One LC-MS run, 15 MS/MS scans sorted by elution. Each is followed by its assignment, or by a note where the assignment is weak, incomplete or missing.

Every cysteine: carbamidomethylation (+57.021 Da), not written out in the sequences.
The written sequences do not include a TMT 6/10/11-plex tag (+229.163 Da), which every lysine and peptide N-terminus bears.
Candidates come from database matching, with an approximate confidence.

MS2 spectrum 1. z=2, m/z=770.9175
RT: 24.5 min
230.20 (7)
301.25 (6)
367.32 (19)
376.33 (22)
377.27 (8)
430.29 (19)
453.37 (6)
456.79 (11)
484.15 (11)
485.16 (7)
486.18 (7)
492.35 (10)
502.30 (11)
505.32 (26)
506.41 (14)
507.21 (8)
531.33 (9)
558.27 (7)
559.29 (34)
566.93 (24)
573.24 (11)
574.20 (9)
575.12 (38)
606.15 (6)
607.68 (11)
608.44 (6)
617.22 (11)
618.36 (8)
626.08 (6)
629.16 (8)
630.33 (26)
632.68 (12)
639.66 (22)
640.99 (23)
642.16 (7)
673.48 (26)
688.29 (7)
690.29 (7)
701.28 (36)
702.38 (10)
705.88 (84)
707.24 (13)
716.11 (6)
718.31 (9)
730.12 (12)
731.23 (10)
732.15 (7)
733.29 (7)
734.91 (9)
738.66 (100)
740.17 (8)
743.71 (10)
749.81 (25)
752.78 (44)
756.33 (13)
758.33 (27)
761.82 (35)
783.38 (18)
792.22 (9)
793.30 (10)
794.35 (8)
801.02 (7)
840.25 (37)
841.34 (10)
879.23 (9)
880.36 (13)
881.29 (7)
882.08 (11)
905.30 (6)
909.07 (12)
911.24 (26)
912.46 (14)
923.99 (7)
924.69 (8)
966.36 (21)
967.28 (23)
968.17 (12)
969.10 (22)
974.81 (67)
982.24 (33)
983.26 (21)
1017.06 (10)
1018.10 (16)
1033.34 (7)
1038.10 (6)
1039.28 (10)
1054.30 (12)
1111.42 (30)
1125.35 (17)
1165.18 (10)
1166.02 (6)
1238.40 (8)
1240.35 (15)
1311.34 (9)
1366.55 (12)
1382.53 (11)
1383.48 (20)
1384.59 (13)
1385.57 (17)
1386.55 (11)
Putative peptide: AEEAAGPGAAALQR (secure)
Precursor mass error: -0.2 ppm; Protein: BTB/POZ domain-containing protein 2 (BTBD2, Q9BX70); Residues: 77-90; Protein's organism: Homo sapiens
Fragment matches: y5 at 558.27 | y6 at 629.16 | y8 at 783.38 | y9 at 840.25 | y10 at 911.24 | y11 at 982.24 | y12 at 1111.42 | y13 at 1240.35 | b1 at 301.25 | b2 at 430.29 | b3 at 559.29 | b4 at 630.33 | b5 at 701.28 | b6 at 758.33 | b10 at 1054.30 | b11 at 1125.35 | b12 at 1238.40 | b13 at 1366.55 | b6-H2O at 740.17 | a3 at 531.33 | prec-H2O++ at 761.82 | b5 M+1 at 702.38 | y9 M+1 at 841.34

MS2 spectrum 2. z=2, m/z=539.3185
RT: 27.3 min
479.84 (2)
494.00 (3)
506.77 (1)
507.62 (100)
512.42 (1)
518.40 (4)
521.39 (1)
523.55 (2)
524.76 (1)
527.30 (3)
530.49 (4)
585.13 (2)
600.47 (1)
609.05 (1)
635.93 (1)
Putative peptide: LAAM(+15.99)ASIR (uncertain)
Fragment matches: prec-H2O++ at 530.49

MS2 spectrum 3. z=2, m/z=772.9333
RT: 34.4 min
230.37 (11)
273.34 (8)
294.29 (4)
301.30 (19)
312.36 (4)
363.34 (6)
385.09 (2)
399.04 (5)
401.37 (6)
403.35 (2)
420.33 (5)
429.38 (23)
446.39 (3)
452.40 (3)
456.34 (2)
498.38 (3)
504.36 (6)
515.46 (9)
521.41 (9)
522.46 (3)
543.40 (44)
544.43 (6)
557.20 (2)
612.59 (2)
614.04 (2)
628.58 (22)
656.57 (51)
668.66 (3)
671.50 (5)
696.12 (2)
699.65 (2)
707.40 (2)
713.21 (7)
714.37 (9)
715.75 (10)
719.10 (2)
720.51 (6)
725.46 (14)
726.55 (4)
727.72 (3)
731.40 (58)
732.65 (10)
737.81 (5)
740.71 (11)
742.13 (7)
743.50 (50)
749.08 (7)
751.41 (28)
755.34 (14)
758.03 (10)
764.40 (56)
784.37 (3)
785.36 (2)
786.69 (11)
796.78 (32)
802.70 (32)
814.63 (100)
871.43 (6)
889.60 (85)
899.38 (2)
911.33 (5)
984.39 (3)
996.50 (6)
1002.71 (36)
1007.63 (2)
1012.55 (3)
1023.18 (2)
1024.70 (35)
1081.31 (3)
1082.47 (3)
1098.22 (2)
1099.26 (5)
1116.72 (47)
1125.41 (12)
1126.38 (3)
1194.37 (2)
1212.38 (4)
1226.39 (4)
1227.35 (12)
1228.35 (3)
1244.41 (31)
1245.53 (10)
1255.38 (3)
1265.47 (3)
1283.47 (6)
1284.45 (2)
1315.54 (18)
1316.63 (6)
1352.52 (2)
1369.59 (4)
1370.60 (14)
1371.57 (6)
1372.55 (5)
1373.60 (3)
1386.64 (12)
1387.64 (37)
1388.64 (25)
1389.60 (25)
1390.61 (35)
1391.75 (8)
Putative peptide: AQNLSAPITSASR (secure)
Precursor mass error: -0.0 ppm; Protein: Alpha-tubulin N-acetyltransferase 1 (ATAT1, Q5SQI0); Residues: 57-69; Protein's organism: Homo sapiens
Fragment matches: y4 at 420.33 | y5 at 521.41 | y7 at 731.40 | y8 at 802.70 | y9 at 889.60 | y10 at 1002.71 | y11 at 1116.72 | b1 at 301.30 | b2 at 429.38 | b3 at 543.40 | b4 at 656.57 | b5 at 743.50 | b6 at 814.63 | b8 at 1024.70 | y4-NH3 at 403.35 | y5-NH3 at 504.36 | b5-H2O at 725.46 | b8-NH3 at 1007.63 | a1 at 273.34 | a2 at 401.37 | a3 at 515.46 | a4 at 628.58 | prec-H2O++ at 764.40 | y5 M+1 at 522.46 | b3 M+1 at 544.43

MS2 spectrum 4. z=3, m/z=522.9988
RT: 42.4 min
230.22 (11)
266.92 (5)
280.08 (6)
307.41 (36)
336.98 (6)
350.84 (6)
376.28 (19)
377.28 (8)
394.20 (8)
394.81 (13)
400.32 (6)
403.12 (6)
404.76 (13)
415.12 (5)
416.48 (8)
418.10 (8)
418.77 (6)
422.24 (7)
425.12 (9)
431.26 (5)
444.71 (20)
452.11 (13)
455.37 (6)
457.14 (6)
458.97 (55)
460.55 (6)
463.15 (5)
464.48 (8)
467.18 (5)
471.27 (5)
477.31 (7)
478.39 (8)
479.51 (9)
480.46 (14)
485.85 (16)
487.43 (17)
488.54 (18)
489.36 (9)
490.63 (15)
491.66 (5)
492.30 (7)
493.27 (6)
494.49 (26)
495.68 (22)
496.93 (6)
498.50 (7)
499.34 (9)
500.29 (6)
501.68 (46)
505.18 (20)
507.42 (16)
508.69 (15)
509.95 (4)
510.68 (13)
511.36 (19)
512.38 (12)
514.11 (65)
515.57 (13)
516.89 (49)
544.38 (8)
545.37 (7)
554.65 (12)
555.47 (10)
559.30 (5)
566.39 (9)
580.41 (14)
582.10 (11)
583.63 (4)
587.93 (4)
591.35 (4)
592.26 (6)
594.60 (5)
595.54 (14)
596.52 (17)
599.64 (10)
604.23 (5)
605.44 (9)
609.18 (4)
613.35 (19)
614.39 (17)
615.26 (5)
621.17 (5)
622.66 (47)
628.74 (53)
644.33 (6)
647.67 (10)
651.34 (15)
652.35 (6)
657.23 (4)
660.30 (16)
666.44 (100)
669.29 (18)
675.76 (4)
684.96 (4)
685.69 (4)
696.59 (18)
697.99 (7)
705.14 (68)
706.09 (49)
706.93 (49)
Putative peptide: KLSEAGFK (probable)
Precursor mass error: -0.3 ppm; Protein: WD repeat-containing protein 47 (WDR47, O94967); Residues: 181-188; Protein's organism: Homo sapiens
Fragment matches: y1 at 376.28 | y3 at 580.41 | y4 at 651.34 | b4++ at 458.97 | b5++ at 494.49 | b7++ at 596.52 | y4 M+1 at 652.35

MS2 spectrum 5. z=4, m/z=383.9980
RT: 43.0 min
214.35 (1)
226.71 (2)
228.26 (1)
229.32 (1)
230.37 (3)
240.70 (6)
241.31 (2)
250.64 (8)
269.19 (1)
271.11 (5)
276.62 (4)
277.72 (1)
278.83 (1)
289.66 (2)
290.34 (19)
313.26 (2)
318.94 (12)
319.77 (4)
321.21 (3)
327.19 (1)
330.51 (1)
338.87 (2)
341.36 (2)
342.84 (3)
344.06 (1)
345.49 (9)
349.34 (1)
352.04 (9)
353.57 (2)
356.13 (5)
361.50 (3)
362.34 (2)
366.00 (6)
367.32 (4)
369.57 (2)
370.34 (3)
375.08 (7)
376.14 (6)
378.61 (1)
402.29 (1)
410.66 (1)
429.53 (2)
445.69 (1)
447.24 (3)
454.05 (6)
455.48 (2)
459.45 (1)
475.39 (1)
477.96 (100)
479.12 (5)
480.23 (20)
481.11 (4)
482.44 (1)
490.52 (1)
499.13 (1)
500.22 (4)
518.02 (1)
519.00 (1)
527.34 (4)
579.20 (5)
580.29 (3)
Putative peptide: IHVPKPLDR (secure)
Precursor mass error: +1.6 ppm; Protein: Protein O-glucosyltransferase 3 (POGLUT3, Q7Z4H8); Residues: 87-95; Protein's organism: Homo sapiens
Fragment matches: y4 at 500.22 | y4++ at 250.64 | y6++ at 477.96 | y6+++ at 318.94 | y7++ at 527.34 | y7+++ at 352.04 | b2 at 480.23 | b3 at 579.20 | b3++ at 290.34 | b5+++ at 345.49 | b2 M+1 at 481.11

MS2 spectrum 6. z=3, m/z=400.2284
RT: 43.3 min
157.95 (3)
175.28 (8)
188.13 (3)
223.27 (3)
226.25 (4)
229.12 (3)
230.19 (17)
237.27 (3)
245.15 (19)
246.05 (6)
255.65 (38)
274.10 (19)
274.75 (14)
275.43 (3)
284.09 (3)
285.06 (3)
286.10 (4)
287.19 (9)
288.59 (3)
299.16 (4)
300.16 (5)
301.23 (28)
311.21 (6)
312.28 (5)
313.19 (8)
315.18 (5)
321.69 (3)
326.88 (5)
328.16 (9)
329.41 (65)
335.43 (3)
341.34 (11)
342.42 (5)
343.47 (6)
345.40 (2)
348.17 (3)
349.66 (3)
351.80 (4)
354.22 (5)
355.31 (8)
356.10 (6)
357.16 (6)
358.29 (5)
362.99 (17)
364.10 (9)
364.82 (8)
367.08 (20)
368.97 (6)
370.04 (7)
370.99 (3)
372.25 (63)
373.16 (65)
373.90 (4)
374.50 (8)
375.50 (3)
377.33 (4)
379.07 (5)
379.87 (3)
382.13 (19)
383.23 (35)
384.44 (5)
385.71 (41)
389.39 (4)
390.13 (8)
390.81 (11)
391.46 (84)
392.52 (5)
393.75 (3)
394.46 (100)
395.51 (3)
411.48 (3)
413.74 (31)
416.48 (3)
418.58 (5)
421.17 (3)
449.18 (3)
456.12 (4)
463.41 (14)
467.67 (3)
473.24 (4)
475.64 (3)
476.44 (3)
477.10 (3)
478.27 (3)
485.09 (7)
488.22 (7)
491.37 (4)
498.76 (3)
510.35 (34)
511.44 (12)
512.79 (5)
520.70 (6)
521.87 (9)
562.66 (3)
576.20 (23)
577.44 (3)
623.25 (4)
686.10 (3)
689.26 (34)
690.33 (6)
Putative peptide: WCLHVVR (secure)
Precursor mass error: -0.8 ppm; Protein: Myotubularin-related protein 5 (SBF1, O95248); Residues: 385-391; Protein's organism: Homo sapiens
Fragment matches: y2 at 274.10 | y3 at 373.16 | y4 at 510.35 | y4++ at 255.65 | b2 at 576.20 | b3 at 689.26 | b4++ at 413.74 | b5++ at 463.41 | prec-H2O+++ at 394.46 | y4 M+1 at 511.44 | b3 M+1 at 690.33

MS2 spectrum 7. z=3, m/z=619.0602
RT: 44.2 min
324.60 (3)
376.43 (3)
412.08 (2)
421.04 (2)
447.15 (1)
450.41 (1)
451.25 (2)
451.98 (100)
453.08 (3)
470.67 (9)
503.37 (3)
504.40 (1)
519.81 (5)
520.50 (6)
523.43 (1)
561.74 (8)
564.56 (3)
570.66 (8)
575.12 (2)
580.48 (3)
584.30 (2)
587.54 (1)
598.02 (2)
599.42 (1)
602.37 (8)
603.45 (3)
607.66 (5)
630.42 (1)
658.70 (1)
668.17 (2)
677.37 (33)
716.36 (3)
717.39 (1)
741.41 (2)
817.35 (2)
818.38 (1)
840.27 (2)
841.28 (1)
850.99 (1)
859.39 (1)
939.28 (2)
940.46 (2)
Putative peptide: QKTWHIKAR (probable)
Precursor mass error: +1.5 ppm; Protein: Centrosomal protein of 295 kDa (CEP295, Q9C0D2); Residues: 142-150; Protein's organism: Homo sapiens
Fragment matches: y4 at 716.36 | y6++ at 520.50 | y4 M+1 at 717.39

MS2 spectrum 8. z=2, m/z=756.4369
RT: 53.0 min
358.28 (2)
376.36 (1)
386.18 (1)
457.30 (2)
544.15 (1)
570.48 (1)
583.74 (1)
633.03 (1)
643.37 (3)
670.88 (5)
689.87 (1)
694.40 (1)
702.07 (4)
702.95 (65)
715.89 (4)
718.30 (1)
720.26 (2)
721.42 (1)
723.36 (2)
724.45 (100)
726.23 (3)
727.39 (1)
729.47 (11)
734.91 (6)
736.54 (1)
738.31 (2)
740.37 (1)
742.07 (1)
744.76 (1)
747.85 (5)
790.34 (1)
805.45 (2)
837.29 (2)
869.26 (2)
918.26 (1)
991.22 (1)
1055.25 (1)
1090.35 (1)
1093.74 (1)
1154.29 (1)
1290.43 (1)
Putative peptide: QVSVFQAM(+15.99)K (probable)
Precursor mass error: +0.6 ppm; Protein: Epiplakin (EPPK1, P58107); Residues: 1019-1027; Protein's organism: Homo sapiens
Fragment matches: b4 at 643.37

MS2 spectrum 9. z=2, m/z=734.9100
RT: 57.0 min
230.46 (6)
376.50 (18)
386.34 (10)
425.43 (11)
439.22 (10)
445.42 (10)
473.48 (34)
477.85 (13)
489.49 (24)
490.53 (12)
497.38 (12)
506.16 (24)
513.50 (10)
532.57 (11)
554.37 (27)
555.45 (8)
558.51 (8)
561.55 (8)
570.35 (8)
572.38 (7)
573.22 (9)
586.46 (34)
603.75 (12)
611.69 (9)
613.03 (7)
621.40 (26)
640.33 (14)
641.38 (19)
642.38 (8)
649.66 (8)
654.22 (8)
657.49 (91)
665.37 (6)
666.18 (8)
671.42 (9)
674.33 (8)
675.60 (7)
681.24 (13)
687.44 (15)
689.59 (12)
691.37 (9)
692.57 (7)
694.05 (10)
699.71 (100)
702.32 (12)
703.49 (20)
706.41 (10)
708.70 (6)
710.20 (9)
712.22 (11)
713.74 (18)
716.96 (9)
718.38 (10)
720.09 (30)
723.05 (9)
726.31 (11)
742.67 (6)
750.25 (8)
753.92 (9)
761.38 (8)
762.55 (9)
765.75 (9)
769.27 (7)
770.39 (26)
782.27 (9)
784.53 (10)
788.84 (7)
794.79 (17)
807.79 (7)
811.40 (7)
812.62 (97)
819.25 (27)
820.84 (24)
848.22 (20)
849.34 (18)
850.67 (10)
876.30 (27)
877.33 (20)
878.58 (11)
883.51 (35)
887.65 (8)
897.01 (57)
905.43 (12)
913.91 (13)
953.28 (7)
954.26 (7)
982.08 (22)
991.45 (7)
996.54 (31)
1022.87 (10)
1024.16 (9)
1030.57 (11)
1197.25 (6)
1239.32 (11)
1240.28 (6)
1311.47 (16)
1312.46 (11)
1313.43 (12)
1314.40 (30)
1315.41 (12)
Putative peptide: GGEILIPCQPR (secure)
Precursor mass error: -1.1 ppm; Protein: Contactin-2 (CNTN2, Q02246); Residues: 433-443; Protein's organism: Homo sapiens
Fragment matches: y5 at 657.49 | y6 at 770.39 | y7 at 883.51 | y8 at 996.54 | b3 at 473.48 | b4 at 586.46 | b5 at 699.71 | b6 at 812.62 | a3 at 445.42 | a4 at 558.51 | prec-H2O++ at 726.31

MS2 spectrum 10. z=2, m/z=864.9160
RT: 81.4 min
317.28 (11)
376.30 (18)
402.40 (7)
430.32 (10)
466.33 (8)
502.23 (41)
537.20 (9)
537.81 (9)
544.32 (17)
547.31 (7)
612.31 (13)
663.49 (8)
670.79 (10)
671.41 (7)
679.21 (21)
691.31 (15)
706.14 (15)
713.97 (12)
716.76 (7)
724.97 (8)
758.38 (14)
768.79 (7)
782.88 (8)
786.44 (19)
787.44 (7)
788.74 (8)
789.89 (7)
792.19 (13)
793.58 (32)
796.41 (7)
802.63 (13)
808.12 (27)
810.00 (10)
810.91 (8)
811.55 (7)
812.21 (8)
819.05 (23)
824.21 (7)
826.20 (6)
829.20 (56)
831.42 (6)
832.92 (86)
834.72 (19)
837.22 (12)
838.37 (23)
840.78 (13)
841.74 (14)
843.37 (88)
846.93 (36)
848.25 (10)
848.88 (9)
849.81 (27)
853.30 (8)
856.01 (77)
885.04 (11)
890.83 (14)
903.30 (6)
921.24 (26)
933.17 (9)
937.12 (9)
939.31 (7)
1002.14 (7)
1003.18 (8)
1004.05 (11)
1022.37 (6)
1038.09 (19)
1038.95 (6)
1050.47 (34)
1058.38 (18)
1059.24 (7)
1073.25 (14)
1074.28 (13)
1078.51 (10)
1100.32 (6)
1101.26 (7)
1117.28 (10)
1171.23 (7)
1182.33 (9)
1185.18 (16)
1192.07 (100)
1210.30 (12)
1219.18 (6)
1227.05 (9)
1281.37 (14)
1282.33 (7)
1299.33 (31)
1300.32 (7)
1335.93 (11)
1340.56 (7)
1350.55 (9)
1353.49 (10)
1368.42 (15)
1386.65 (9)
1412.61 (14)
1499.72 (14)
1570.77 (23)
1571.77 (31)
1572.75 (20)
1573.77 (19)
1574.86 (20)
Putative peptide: SLNFTEECASWR (secure)
Precursor mass error: +2.0 ppm; Protein: von Willebrand factor A domain-containing protein 8 (VWA8, A3KMH1); Residues: 1094-1105; Protein's organism: Homo sapiens
Fragment matches: y5 at 679.21 | y6 at 808.12 | y7 at 937.12 | y8 at 1038.09 | y9 at 1185.18 | y10 at 1299.33 | y11 at 1412.61 | b3 at 544.32 | b4 at 691.31 | b5 at 792.19 | b6 at 921.24 | b7 at 1050.47 | b8 at 1210.30 | b9 at 1281.37 | b10 at 1368.42 | b6-H2O at 903.30 | b10-H2O at 1350.55 | a7 at 1022.37 | a10 at 1340.56 | prec-H2O++ at 856.01 | y8 M+1 at 1038.95 | y10 M+1 at 1300.32

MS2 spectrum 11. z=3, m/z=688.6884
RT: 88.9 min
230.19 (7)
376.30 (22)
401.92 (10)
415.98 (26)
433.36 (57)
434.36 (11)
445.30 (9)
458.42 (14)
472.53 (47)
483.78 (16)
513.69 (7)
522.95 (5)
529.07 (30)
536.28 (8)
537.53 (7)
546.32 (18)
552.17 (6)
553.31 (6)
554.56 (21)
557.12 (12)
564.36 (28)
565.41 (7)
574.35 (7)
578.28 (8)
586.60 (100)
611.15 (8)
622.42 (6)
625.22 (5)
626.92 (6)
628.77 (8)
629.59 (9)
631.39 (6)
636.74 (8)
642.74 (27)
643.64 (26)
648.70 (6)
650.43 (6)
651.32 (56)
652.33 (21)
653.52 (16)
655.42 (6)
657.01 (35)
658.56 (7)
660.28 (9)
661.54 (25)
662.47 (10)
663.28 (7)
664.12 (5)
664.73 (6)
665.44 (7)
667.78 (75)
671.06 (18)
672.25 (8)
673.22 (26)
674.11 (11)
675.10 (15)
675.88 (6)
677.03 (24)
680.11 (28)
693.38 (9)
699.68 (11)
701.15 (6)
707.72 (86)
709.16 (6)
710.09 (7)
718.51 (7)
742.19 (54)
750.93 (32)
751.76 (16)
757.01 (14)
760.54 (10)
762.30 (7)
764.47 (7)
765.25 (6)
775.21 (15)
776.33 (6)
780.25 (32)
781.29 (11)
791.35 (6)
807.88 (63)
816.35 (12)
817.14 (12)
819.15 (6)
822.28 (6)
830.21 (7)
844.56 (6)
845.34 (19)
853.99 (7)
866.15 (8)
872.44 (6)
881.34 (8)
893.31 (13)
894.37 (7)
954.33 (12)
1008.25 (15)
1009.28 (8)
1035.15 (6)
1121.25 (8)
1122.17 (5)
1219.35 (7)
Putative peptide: NSDM(+15.99)HLLDLESMGK (secure)
Precursor mass error: +0.0 ppm; Protein: Rab GTPase-activating protein 1 (RABGAP1, Q9Y3P9); Residues: 359-372; Protein's organism: Homo sapiens
Fragment matches: y1 at 376.30 | y2 at 433.36 | y3 at 564.36 | y4 at 651.32 | y5 at 780.25 | b3 at 546.32 | b4 at 693.38 | b5++ at 415.98 | b6++ at 472.53 | b7++ at 529.07 | b8++ at 586.60 | b9++ at 642.74 | b10++ at 707.72 | b11++ at 750.93 | b12++ at 816.35 | y2 M+1 at 434.36 | y3 M+1 at 565.41 | y4 M+1 at 652.33 | y5 M+1 at 781.29

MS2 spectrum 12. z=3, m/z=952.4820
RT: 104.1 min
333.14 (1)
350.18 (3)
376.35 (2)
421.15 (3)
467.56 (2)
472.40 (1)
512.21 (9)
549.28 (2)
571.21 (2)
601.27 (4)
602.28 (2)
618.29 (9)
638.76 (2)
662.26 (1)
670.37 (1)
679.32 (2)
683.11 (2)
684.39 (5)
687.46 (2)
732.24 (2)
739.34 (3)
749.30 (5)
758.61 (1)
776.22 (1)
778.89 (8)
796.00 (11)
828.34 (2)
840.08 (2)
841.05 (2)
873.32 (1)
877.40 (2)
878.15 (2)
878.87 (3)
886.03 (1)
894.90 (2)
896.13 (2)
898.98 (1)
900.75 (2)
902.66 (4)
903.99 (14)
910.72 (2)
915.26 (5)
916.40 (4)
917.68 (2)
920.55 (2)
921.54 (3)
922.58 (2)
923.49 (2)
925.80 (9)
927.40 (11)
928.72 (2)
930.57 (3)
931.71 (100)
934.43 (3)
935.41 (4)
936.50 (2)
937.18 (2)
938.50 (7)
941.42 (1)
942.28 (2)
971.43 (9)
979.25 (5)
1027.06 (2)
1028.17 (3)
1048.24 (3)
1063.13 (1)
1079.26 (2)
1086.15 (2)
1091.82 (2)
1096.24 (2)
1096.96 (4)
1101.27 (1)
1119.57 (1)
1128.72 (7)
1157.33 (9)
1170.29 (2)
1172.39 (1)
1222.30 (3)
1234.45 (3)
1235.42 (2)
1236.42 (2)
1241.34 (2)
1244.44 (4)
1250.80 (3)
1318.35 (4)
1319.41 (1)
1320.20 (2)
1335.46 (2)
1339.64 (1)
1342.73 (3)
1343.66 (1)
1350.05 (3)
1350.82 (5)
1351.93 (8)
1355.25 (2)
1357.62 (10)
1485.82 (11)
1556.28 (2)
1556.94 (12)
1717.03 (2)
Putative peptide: ELEPEM(+15.99)EFEIEPDKECK (probable)
Precursor mass error: +0.6 ppm; Protein: Pinin (PNN, Q9H307); Residues: 424-440; Protein's organism: Homo sapiens
Fragment matches: y4++ at 512.21 | y6++ at 618.29 | b3 at 601.27 | b13++ at 917.68 | b14++ at 1096.24 | b3 M+1 at 602.28

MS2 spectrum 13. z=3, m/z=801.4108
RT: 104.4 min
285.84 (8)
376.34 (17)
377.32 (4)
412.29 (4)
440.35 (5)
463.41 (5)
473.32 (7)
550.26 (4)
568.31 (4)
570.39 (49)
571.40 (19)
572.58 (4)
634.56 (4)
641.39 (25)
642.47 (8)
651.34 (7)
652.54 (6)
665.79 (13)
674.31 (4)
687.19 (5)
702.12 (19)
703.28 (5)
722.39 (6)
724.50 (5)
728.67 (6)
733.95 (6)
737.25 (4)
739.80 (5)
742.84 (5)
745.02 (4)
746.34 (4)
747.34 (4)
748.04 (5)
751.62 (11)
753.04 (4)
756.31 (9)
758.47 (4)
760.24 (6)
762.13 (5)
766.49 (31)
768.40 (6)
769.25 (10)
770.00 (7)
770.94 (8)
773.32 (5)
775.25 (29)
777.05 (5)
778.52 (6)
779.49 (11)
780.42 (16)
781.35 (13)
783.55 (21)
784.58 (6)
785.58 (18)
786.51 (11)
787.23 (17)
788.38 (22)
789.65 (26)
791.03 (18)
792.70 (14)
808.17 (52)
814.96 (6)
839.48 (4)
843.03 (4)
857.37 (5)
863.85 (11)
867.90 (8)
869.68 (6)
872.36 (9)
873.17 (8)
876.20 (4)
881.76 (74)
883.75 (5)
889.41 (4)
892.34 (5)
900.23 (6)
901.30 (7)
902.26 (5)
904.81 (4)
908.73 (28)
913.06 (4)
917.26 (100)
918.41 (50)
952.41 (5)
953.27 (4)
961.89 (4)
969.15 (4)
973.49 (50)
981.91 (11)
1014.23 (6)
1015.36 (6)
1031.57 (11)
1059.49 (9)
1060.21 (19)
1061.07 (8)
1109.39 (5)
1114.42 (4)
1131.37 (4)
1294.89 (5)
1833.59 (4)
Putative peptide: VDEEPTNEEDNLFAPPK (probable)
Precursor mass error: +2.1 ppm; Protein: Isoform 6 of WASH complex subunit 2C (WASHC2C, Q9Y4E1-5); Residues: 305-321; Protein's organism: Homo sapiens
Fragment matches: y1 at 376.34 | y2 at 473.32 | y3 at 570.39 | y3++ at 285.84 | y4 at 641.39 | y5 at 788.38 | b4 at 702.12 | b12++ at 808.17 | b13++ at 881.76 | b14++ at 917.26 | b11++ or y11++ at 751.62 | b13-H2O++ or a6 at 872.36 | y1 M+1 at 377.32 | y3 M+1 at 571.40 | y4 M+1 at 642.47 | b4 M+1 at 703.28

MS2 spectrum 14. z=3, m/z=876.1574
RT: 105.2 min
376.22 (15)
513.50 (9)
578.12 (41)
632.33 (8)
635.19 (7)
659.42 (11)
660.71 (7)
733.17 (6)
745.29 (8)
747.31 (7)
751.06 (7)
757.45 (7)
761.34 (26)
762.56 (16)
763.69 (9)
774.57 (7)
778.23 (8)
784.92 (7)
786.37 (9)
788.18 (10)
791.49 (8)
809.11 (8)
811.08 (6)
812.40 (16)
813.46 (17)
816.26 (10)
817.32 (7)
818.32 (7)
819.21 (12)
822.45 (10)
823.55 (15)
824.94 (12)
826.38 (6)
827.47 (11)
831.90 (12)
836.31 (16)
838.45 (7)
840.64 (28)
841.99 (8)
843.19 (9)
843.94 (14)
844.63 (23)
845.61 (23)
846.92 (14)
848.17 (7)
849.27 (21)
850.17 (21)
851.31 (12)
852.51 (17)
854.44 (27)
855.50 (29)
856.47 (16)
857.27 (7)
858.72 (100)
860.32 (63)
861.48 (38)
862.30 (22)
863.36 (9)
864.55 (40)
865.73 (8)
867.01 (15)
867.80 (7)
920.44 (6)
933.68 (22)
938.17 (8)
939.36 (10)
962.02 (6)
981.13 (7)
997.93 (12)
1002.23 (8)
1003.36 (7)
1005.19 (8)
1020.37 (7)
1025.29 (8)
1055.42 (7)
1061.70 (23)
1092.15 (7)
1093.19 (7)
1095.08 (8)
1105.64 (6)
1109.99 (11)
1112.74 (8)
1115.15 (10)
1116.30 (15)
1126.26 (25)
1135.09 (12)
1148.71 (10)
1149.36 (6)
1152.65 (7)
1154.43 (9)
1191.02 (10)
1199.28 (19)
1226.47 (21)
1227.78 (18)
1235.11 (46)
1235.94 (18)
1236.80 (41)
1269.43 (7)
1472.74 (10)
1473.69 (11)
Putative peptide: TSTLELQNQLDEYKEK (secure)
Precursor mass error: +1.3 ppm; Protein: Cingulin-like protein 1 (CGNL1, Q0VF96); Residues: 966-981; Protein's organism: Homo sapiens
Fragment matches: y1 at 376.22 | y4++ at 513.50 | y5++ at 578.12 | y11++ at 933.68 | y12++ at 997.93 | y15++ at 1148.71 | b4 at 632.33 | b5 at 761.34 | b11 at 1472.74 | b14++ at 1061.70 | b15++ at 1126.26 | y3-H2O at 844.63 | y3-NH3 at 845.61 | b11 M+1 at 1473.69

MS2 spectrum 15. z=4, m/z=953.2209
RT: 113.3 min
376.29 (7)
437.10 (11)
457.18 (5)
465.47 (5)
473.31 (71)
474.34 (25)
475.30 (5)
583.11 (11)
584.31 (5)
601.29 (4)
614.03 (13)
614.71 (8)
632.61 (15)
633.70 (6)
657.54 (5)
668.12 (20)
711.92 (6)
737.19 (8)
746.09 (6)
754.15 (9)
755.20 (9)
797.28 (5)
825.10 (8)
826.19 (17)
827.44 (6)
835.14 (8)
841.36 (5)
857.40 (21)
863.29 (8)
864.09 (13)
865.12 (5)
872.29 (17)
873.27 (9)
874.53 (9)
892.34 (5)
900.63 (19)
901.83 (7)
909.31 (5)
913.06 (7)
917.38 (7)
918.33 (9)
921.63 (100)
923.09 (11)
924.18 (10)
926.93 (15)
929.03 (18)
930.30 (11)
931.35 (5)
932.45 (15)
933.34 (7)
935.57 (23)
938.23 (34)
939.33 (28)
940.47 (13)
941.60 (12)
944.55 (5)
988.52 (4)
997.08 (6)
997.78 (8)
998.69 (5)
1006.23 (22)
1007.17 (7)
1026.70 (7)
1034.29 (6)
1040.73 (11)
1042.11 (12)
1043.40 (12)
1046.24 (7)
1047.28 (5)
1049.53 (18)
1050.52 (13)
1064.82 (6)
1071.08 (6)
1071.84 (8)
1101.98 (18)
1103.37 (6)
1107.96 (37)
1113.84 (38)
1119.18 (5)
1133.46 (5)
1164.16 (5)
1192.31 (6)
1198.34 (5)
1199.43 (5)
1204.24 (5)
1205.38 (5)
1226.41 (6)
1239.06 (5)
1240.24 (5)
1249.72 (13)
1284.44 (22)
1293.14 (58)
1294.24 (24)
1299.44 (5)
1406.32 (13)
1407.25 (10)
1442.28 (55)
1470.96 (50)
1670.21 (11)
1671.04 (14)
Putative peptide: HLDMVLPEVASSCGPSTSPSNTSPEAGPSSQPK (secure)
Precursor mass error: -2.8 ppm; Protein: Inositol hexakisphosphate kinase 1 (IP6K1, Q92551); Residues: 360-392; Protein's organism: Homo sapiens
Fragment matches: y2 at 473.31 | y3 at 601.29 | y6 at 872.29 | y10 at 1226.41 | y16++ at 900.63 | y19++ at 1043.40 | y20++ at 1071.84 | b5 at 825.10 | b6 at 938.23 | b14++ at 863.29 | b17++ at 1006.23 | b18++ at 1049.53 | b21++ at 1198.34 | y3-H2O or b8++ at 583.11 | y2 M+1 at 474.34 | y6 M+1 at 873.27

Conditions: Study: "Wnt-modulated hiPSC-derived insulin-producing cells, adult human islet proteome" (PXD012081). Sample: Homo sapiens. Experimental condition: run type: fraction series; material: hiPSC-derived pancreatic endocrine cells and adult pancreatic islets (mixed in TMT pool); extract: basic pH reversed-phase peptide fraction. The protein sample was treated with trypsin for digestion. The instrument was Orbitrap Fusion, and the fragmentation method was CID. Fragment m/z values are accurate only to about 0.5.